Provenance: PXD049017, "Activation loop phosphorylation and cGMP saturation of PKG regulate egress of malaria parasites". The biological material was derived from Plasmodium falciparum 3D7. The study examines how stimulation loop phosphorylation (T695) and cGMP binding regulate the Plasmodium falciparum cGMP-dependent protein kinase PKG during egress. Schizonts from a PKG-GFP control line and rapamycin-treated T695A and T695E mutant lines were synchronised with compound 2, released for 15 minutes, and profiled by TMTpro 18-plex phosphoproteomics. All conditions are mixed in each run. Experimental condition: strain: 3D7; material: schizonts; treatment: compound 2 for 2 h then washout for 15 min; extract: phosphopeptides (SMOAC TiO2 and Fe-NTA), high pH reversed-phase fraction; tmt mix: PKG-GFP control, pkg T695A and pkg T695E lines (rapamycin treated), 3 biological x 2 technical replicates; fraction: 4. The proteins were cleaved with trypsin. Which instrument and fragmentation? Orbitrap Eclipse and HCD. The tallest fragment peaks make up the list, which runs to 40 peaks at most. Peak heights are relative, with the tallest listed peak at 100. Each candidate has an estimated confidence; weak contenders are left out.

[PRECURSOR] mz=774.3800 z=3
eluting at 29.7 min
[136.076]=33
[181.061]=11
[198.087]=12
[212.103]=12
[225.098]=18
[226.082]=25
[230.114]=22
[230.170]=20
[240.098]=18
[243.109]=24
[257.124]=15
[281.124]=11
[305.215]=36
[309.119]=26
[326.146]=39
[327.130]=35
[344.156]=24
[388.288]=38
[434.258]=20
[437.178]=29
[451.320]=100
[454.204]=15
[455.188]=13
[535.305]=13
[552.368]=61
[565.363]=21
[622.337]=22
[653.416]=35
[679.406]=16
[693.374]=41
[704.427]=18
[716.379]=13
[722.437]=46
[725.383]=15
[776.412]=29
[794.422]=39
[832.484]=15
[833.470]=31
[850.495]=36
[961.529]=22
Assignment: (+304.21)-ETSATYNDNNNNNNK(+304.21) (confidence 0.99)
Modifications: a TMTpro tag on the N-terminus and a TMTpro tag on K15
Chemical formula: C82[13C]14H151N25[15N]4O37
Calculated monoisotopic mass: 2320.1177 Da
Matched intensity: 35%
Cleavages seen: 8 of 14
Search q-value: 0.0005
Observed mass: 2320.118 Da
Assigned peaks:
[136.076]=33 [immonium Y]
[181.061]=11 [unknown]
[198.087]=12 [unknown]
[212.103]=12 [unknown]
[225.098]=18 [unknown]
[226.082]=25 [unknown]
[230.114]=22 [unknown]
[230.170]=20 [unknown]
[240.098]=18 [unknown]
[243.109]=24 [unknown]
[257.124]=15 [unknown]
[281.124]=11 [unknown]
[305.215]=36 [intact tag]
[309.119]=26 [unknown]
[326.146]=39 [unknown]
[327.130]=35 [unknown]
[344.156]=24 [unknown]
[388.288]=38 [unknown]
[434.258]=20 [b1]
[437.178]=29 [unknown]
[451.320]=100 [y1]
[454.204]=15 [unknown]
[455.188]=13 [unknown]
[535.305]=13 [b2]
[552.368]=61 [unknown]
[565.363]=21 [y2]
[622.337]=22 [b3]
[653.416]=35 [unknown]
[679.406]=16 [y3]
[693.374]=41 [b4]
[704.427]=18 [unknown]
[716.379]=13 [unknown]
[722.437]=46 [unknown]
[725.383]=15 [unknown]
[776.412]=29 [b5-H2O]
[794.422]=39 [b5]
[832.484]=15 [unknown]
[833.470]=31 [unknown]
[850.495]=36 [unknown]
[961.529]=22 [unknown]